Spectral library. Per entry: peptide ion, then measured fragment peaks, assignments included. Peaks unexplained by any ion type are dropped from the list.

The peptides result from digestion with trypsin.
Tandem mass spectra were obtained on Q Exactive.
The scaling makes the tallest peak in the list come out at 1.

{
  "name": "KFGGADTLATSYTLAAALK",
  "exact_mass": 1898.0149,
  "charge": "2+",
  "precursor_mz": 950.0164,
  "mz": [136.076, 147.113, 186.088, 242.187, 260.198, 262.119, 276.171, 301.116, 331.235, 333.156, 402.273, 473.309, 576.280, 586.393, 648.317, 657.325, 790.409, 803.435, 861.447, 937.536, 962.495, 1031.513, 1038.577, 1049.523, 1109.621, 1212.589, 1222.703, 1295.621, 1313.633, 1323.756, 1408.711, 1479.744, 1497.767, 1566.855, 1568.795, 1623.857, 1639.829, 1770.933, 1899.027],
  "abundance": [0.17, 0.10, 0.03, 0.03, 0.09, 0.13, 0.03, 0.09, 0.09, 0.03, 0.09, 0.04, 0.09, 0.03, 0.14, 0.06, 0.11, 0.03, 0.12, 0.07, 0.04, 0.04, 0.08, 0.07, 0.23, 0.06, 0.07, 0.14, 0.10, 0.06, 0.09, 0.06, 0.05, 0.05, 0.03, 0.13, 0.07, 0.05, 1.00],
  "label": ["imm(Y)", "y1", "int GGA", "y2-H2O", "y2", "int FGG", "b2", "int GGAD", "y3", "int FGGA", "y4", "y5", "b6", "y6", "b13-H2O²⁺", "b13²⁺", "b8", "y17-H2O²⁺", "b9", "y9", "b10", "b11-H2O", "y10", "b11", "y11", "b12", "y12", "b13-H2O", "b13", "y13", "b14-H2O", "b15-H2O", "b15", "y16", "b16", "y17", "b17", "y18", "precursor"]
}
Reliability: very high

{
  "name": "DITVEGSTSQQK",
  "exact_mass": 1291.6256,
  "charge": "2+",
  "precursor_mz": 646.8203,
  "mz": [101.071, 102.055, 129.102, 130.086, 147.112, 201.123, 216.097, 229.118, 257.160, 258.143, 275.170, 312.154, 330.165, 385.217, 386.203, 403.227, 411.222, 490.261, 591.308, 678.335, 717.339, 735.361, 846.388, 864.401, 963.465, 1064.510],
  "abundance": [0.05, 0.01, 0.05, 0.02, 0.04, 1.00, 0.02, 0.27, 0.05, 0.07, 0.05, 0.39, 0.18, 0.03, 0.07, 0.02, 0.08, 0.09, 0.03, 0.03, 0.02, 0.28, 0.09, 0.35, 0.12, 0.03],
  "label": ["imm(Q)", "imm(E)", "y1-H2O", "y1-NH3", "y1", "a2", "int SQ", "b2", "y2-H2O", "y2-NH3", "y2", "b3-H2O", "b3", "y3-H2O", "y3-NH3", "y3", "b4-H2O", "y4", "y5", "y6", "y7-H2O", "y7", "y8-H2O", "y8", "y9", "y10"]
}
Reliability: very high

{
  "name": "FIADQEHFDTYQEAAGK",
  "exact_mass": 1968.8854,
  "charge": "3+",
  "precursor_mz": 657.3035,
  "mz": [136.076, 147.113, 187.071, 187.108, 204.135, 233.165, 240.098, 244.093, 249.098, 258.109, 261.160, 267.109, 275.172, 292.129, 315.130, 329.146, 346.209, 373.136, 377.157, 395.168, 400.162, 444.173, 457.240, 475.252, 510.196, 586.284, 603.310, 766.374, 841.382, 867.422, 982.449, 1129.520, 1266.576, 1377.606, 1395.619, 1638.700, 1691.733, 1709.744, 1822.833],
  "abundance": [0.10, 0.11, 0.02, 0.03, 0.27, 1.00, 0.02, 0.04, 0.03, 0.07, 0.15, 0.03, 0.21, 0.04, 0.06, 0.04, 0.21, 0.02, 0.02, 0.01, 0.03, 0.04, 0.04, 0.10, 0.03, 0.05, 0.07, 0.08, 0.02, 0.13, 0.27, 0.42, 0.50, 0.02, 0.03, 0.11, 0.02, 0.62, 0.06],
  "label": ["imm(Y)", "y1", "int AD", "y2-NH3", "y2", "a2", "int QE-H2O", "int DQ", "int EH-H2O", "int QE", "b2", "int EH", "y3", "int YQ", "int ADQ", "int QEA", "y4", "int DQE", "int QEH-H2O", "int QEH", "int HFD", "int ADQE", "y5-H2O", "y5", "int DQEH", "y6-NH3", "y6", "y7", "b7", "y8", "y9", "y10", "y11", "y12-H2O", "y12", "y14", "y15-H2O", "y15", "y16"]
}
Reliability: very high

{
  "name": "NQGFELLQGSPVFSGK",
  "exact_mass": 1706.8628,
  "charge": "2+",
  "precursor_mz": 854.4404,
  "mz": [101.072, 120.081, 129.102, 130.087, 147.113, 169.133, 177.102, 197.129, 204.134, 205.097, 226.083, 243.109, 277.119, 283.104, 291.167, 300.131, 438.234, 634.355, 721.382, 778.408, 889.446, 1019.548, 1132.641],
  "abundance": [0.09, 0.75, 0.17, 0.08, 0.11, 0.12, 0.15, 0.26, 0.18, 0.10, 0.57, 0.93, 0.14, 0.26, 0.48, 0.50, 0.85, 1.00, 0.13, 0.83, 0.34, 0.18, 0.13],
  "label": ["imm(Q)", "imm(F)", "y1-H2O", "y1-NH3", "y1", "int PV-CO", "int GF-CO", "int PV", "y2", "int GF", "b2-NH3", "b2", "int FE", "b3-NH3", "y3", "b3", "y4", "y6", "y7", "y8", "y9-NH3", "y10", "y11"]
}
Reliability: very high

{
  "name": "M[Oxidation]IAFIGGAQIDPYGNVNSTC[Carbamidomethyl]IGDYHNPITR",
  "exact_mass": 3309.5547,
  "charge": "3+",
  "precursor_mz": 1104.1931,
  "mz": [233.132, 257.125, 259.139, 261.127, 268.166, 314.149, 325.188, 332.164, 332.197, 375.201, 415.235, 432.189, 451.242, 479.232, 486.305, 531.258, 564.326, 592.319, 600.348, 737.407, 900.471, 1015.492, 1072.514, 1185.602, 1258.585, 1345.631, 1446.683, 1533.716, 1647.755, 1860.884, 1917.908, 2160.992, 2178.008, 2293.044],
  "abundance": [0.38, 0.02, 0.01, 0.45, 0.09, 0.07, 0.02, 0.63, 0.04, 0.02, 0.07, 0.03, 0.03, 0.22, 0.53, 0.05, 0.03, 0.03, 0.19, 0.12, 0.56, 0.03, 0.42, 0.17, 0.02, 0.15, 0.19, 0.08, 0.34, 0.04, 0.06, 0.28, 1.00, 0.08],
  "label": ["a2", "int GAQ", "y2-NH3", "b2", "b3-CH4SO", "int GGAQ", "int NPI", "b3", "int IAF", "int FIGG", "b4-CH4SO", "int PYGN", "a4", "b4", "y4", "int PYGNV", "a5", "b5", "y5", "y6", "y7", "y8", "y9", "y10", "y22-H2O²⁺", "y11", "y12", "y13", "y14", "y16", "y17", "y19-NH3", "y19", "y20"]
}
Reliability: very high